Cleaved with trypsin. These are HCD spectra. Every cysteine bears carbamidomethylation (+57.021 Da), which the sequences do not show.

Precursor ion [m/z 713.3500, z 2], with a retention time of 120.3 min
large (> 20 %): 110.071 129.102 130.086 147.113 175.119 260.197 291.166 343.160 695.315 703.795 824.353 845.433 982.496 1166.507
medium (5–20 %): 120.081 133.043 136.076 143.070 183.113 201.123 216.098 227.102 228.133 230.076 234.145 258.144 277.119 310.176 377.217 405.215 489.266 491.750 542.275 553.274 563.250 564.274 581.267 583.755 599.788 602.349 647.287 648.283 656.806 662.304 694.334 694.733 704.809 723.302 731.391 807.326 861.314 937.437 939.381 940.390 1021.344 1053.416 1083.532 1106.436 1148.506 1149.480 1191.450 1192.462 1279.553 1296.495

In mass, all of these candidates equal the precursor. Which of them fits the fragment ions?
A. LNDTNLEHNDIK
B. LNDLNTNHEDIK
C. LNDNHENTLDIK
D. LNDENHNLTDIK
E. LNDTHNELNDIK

E; LNDTHNELNDIK. Matched ions (b and y): 14 for A, 10 for B, 11 for C, 11 for D and 20 for E.

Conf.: 0.99
Identified fragments: y(1) = 147.113, y(2) = 260.197, y(4) = 489.266, y(5) = 602.349, y(6) = 731.391, y(7) = 845.433, y(8) = 982.496, y(8)++ = 491.750, y(9) = 1083.532, y(9)++ = 542.275, y(10)++ = 599.788, y(11)++ = 656.806, b(2) = 228.133, b(3) = 343.160, b(5) = 581.267, b(6) = 695.315, b(7) = 824.353, b(8) = 937.437, b(10) = 1166.507, b(10)++ = 583.755, y(1)-H2O = 129.102, y(1)-NH3 = 130.086, b(7)-NH3 = 807.326, b(10)-NH3 = 1149.480, a(5) = 553.274, int ND = 230.076, immonium H = 110.071